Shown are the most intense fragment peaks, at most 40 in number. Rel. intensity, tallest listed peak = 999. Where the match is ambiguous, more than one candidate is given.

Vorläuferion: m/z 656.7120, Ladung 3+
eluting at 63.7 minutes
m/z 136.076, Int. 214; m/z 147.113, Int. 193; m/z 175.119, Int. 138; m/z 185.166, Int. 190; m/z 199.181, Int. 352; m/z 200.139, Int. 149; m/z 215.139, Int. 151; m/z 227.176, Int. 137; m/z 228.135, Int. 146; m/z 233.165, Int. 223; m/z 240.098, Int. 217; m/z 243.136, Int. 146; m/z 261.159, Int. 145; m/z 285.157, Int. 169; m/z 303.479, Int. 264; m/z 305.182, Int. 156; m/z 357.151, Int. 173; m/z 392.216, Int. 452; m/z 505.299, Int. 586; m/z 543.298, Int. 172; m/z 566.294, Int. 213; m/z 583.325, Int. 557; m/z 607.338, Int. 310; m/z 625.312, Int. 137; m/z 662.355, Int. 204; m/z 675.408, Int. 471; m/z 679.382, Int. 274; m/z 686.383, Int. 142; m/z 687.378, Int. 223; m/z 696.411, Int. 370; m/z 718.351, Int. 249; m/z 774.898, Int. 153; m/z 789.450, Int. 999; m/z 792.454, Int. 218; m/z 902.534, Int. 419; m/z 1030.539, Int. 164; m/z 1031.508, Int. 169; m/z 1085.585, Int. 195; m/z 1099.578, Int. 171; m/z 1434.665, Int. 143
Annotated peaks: 789.450 is y(8), 505.299 is y(5), 583.325 is b(5), 675.408 is y(7), 392.216 is y(4), 902.534 is y(9), 696.411 is b(6), 199.181 is a(2), 679.382 is b(6)-NH3, 792.454 is b(7)-NH3, 566.294 is b(5)-NH3, 147.113 is y(1), 357.151 is int(NNQ), 285.157 is int(ING), 305.182 is y(3), 215.139 is int(LE-CO), 200.139 is int(IN-CO), 243.136 is int(LE), 228.135 is int(IN), 227.176 is b(2)
Peptide call: LINNQILEQINGIISTGK
Confidence: 99%
Mods: none
Elemental formula: C86H150N24O28
Explained intensity: 62%
Source protein: Serine/threonine-protein kinase RIO3 (Dmel\CG3008, Q9VR42)
Position in protein: 269-286

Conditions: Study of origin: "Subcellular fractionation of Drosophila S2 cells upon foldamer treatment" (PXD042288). Source species: Drosophila melanogaster. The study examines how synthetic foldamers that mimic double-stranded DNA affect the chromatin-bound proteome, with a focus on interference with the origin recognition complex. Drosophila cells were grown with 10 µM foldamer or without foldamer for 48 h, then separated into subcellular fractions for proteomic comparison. The sample: material: cultured cells; medium: Schneider's Drosophila medium; time: 48 h. Protein digestion was performed with trypsin. Spectra from Q Exactive HF, fragmentation method HCD.